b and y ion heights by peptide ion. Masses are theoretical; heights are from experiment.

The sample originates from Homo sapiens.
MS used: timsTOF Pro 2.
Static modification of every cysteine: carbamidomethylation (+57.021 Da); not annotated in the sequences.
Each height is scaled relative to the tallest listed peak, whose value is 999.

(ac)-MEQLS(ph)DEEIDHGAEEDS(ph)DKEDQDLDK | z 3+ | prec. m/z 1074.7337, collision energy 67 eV
174.058, 419 "b1"
262.140, 290 "y2"
303.101, 361 "b2"
375.224, 321 "y3"
431.159, 370 "b3"
490.251, 183 "y4"
495.741, 308 "y8^2"
544.244, 999 "b4"
553.254, 299 "y9^2"
618.309, 486 "y5"
636.753, 352 "y10^2"
733.336, 214 "y6"
758.788, 294 "y12^2"
823.309, 161 "y13^2"
826.269, 281 "b6"
858.828, 250 "y14^2"
862.379, 259 "y7"
887.339, 236 "y15^2"
955.311, 227 "b7"
955.868, 388 "y16^2"
990.474, 357 "y8"
1013.381, 241 "y17^2"
1069.923, 165 "y18^2"
1105.501, 183 "y9"
1197.438, 254 "b9"
1198.966, 174 "y20^2"
1256.480, 183 "y21^2"
1272.499, 143 "y10"
1302.946, 241 "b21^2"
1339.979, 268 "y22^2"
1396.521, 294 "y23^2"
1424.489, 201 "b23^2"
1449.524, 152 "b11"
1516.569, 165 "y12"
1538.544, 138 "b25^2"
1577.583, 40 "b13"
1716.648, 170 "y14"
1835.668, 80 "b15"
1910.729, 219 "y16"
1950.695, 40 "b16"

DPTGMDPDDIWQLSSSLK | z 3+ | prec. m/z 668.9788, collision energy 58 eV
213.087, 390 "b2"
260.197, 471 "y2"
347.229, 182 "y3"
371.156, 270 "b4"
434.261, 308 "y4"
502.197, 327 "b5"
521.293, 465 "y5"
531.303, 94 "y9^2"
617.224, 691 "b6"
634.377, 496 "y6"
714.276, 151 "b7"
762.436, 440 "y7"
829.303, 138 "b8"
944.330, 57 "b9"
948.515, 999 "y8"
1057.414, 75 "b10"
1243.494, 415 "b11"

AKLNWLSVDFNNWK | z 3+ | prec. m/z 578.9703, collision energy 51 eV
200.139, 999 "b2"
307.176, 458 "b5^2"
313.223, 666 "b3"
333.192, 864 "y2"
407.235, 812 "b7^2"
412.190, 603 "y6^2"
427.266, 354 "b4"
505.241, 812 "y8^2"
561.278, 458 "y4"
613.346, 395 "b5"
708.346, 759 "y5"
726.430, 343 "b6"
813.462, 801 "b7"
823.373, 905 "y6"
922.442, 468 "y7"
1009.474, 916 "y8"

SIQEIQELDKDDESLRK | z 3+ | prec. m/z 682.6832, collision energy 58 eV
303.214, 242 "y2"
329.182, 359 "b3"
416.298, 460 "y3"
495.764, 648 "y8^2"
503.330, 656 "y4"
632.373, 546 "y5"
674.341, 819 "y11^2"
738.370, 437 "y12^2"
747.400, 336 "y6"
794.912, 320 "y13^2"
859.434, 999 "y14^2"
862.427, 726 "y7"
923.463, 382 "y15^2"
990.521, 336 "y8"
1105.548, 265 "y9"
1218.632, 156 "y10"
1347.675, 476 "y11"
1475.734, 156 "y12"

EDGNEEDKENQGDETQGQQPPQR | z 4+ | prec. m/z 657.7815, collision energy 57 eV
302.098, 466 "b3"
303.178, 450 "y2"
400.230, 999 "y3"
497.283, 874 "y4"
625.342, 408 "y5"
730.774, 549 "b13^2"
753.400, 391 "y6"
810.422, 749 "y7"
917.348, 75 "b8"
938.480, 200 "y8"
1002.388, 333 "b18^2"
1039.528, 200 "y9"
1160.434, 75 "b10"
1168.571, 266 "y10"
1345.514, 375 "b12"

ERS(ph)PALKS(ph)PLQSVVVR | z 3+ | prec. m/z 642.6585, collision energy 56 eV
274.187, 716 "y2"
286.151, 283 "b2"
373.256, 377 "y3"
449.279, 308 "y8^2"
453.149, 515 "b3"
472.324, 182 "y4"
559.356, 528 "y5"
620.280, 276 "b10^2"
621.239, 201 "b5"
653.368, 276 "y11^2"
687.415, 999 "y6"
734.323, 207 "b6"
800.499, 918 "y7"
862.418, 352 "b7"
897.552, 434 "y8"
1029.417, 289 "b8"
1064.550, 57 "y9"

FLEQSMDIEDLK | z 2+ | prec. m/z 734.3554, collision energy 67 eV
260.197, 784 "y2"
261.160, 632 "b2"
375.224, 999 "y3"
390.202, 265 "b3"
504.266, 807 "y4"
617.350, 852 "y5"
732.377, 717 "y6"
863.418, 813 "y7"
950.450, 677 "y8"
1078.509, 361 "y9"
1207.551, 531 "y10"
1208.514, 288 "b10"
1321.598, 260 "b11"

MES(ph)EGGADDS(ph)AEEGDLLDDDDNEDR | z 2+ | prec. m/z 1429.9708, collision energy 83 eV
261.090, 419 "b2"
290.146, 851 "y2"
419.188, 413 "y3"
428.089, 426 "b3"
533.231, 432 "y4"
557.131, 358 "b4"
614.153, 561 "b5"
648.258, 290 "y5"
742.211, 55 "b7"
763.285, 999 "y6"
857.238, 253 "b8"
878.312, 530 "y7"
972.265, 407 "b9"
993.339, 728 "y8"
1106.423, 321 "y9"
1139.264, 68 "b10"
1219.507, 358 "y10"
1334.534, 197 "y11"
1339.343, 204 "b12"
1391.556, 302 "y12"
1468.386, 296 "b13"
1520.598, 376 "y13"
1525.407, 68 "b14"
1640.434, 240 "b15"
1649.641, 210 "y14"
1720.678, 55 "y15"
1753.518, 148 "b16"
1866.602, 62 "b17"
1887.676, 55 "y16"
1981.629, 117 "b18"